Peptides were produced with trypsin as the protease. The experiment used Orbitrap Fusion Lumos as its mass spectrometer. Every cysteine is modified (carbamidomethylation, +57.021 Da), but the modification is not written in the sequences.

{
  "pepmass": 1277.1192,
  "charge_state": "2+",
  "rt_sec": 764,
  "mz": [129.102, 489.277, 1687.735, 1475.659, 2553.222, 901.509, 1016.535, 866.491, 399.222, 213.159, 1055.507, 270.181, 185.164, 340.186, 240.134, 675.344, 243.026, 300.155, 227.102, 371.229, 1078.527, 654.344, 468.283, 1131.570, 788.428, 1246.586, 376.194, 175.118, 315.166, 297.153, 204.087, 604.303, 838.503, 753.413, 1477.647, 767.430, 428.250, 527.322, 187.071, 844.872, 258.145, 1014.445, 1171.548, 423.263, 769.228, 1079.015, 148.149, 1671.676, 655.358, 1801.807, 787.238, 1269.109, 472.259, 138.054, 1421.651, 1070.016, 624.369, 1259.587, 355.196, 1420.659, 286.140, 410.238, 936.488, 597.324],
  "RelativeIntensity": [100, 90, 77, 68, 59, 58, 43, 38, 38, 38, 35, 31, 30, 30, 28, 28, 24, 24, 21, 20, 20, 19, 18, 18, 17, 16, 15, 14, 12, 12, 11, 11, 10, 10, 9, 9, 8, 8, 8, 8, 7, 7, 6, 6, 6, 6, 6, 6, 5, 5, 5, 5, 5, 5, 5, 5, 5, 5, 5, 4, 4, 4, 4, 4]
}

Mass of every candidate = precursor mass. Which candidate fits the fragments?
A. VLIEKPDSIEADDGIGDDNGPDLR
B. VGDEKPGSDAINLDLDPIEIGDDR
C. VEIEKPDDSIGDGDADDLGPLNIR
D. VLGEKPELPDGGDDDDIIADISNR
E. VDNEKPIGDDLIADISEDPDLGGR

D. Matched b and y ions: 2 for A, 1 for B, 1 for C, 19 for D and 1 for E.

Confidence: very strong
Identified fragments: 175.12 y1, 185.16 a2, 187.07 internal-GE, 213.16 b2, 227.10 internal-PE, 240.13 internal-EK-18, 258.15 internal-EK, 270.18 b3, 297.15 internal-GEK-18, 300.16 internal-LGE, 315.17 internal-GEK, 340.19 internal-PEL, 355.20 internal-EKP, 371.23 a4, 376.19 y3, 399.22 b4, 428.25 internal-LGEK, 468.28 internal-KPEL, 489.28 y4, 527.32 b5, 604.30 y5, 624.37 b6, 675.34 y6, 753.41 b7, 788.43 y7, 838.50 a8, 866.49 b8, 901.51 y8, 1016.54 y9, 1131.57 y10, 1246.59 y11, 1475.66 y14, 1687.74 y16, 2553.22 parent